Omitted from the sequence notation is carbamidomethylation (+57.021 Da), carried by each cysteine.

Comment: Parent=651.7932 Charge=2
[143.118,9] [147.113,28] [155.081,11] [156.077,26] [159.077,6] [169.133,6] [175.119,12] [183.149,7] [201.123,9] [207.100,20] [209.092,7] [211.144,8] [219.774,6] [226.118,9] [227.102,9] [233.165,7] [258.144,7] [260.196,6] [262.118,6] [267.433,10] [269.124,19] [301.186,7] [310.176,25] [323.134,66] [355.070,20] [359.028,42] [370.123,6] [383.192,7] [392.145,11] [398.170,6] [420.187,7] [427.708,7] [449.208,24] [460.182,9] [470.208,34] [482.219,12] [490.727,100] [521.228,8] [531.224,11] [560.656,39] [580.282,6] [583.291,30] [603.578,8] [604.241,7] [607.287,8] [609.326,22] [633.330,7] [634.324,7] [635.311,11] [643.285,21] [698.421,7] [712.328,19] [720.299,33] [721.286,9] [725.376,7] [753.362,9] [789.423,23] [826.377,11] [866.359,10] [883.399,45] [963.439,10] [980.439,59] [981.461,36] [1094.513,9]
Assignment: [-17.0265]-QPNPGNELCYK
Estimated confidence: 0.99
Modifications: cyclisation to pyroglutamate on the N-terminus
Chemical formula: C56H83N15O19S
Error: +0.6 ppm
Protein: Tubulin--tyrosine ligase-like protein 12 (TTLL12, Q14166)
Measured neutral mass: 1301.572 Da
Order not fixed by the main ion series: Q1-P2
Assignments:
m/z 147.113: y1
m/z 155.081: internal PG
m/z 209.092: b2
m/z 269.124: internal NPG
m/z 310.176: y2
m/z 323.134: b3
m/z 398.170: internal PGNE
m/z 420.187: b4
m/z 460.182: b5-17
m/z 470.208: y3
m/z 482.219: y8-17(2+)
m/z 490.727: y8(2+)
m/z 583.291: y4
m/z 643.285: precursor-17(2+)
m/z 712.328: y5
m/z 720.299: b7
m/z 826.377: y6
m/z 883.399: y7
m/z 980.439: y8

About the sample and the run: The sample material stems from Homo sapiens. How were the ions fragmented? By HCD.